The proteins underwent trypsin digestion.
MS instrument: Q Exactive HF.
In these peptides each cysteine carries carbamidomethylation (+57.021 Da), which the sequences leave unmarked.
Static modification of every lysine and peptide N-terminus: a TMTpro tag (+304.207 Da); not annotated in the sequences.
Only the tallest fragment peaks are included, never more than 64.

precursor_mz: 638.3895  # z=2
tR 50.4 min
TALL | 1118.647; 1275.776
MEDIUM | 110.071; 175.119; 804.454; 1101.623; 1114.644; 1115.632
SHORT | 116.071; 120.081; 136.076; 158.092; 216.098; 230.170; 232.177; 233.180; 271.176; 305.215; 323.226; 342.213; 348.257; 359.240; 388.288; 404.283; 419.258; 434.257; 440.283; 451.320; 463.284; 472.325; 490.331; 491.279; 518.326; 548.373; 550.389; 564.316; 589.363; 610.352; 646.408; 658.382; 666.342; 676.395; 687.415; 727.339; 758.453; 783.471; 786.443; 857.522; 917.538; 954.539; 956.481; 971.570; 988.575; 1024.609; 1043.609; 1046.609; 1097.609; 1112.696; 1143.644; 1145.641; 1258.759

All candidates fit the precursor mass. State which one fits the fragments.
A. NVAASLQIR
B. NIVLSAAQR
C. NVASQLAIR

The answer is C.

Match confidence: 99%
Identified fragments:
y1 175.119
y3 359.240
y4 472.325
y6 687.415
y7 758.453
y8 857.522
b1 419.258
b2 518.326
b3 589.363
b4 676.395
b5 804.454
b6 917.538
b7 988.575
y1-17 158.092
y2-17 271.176
y3-17 342.213
b4-18 658.382
b5-18 786.443
a2 490.331
prec 1275.776
tag ion 305.215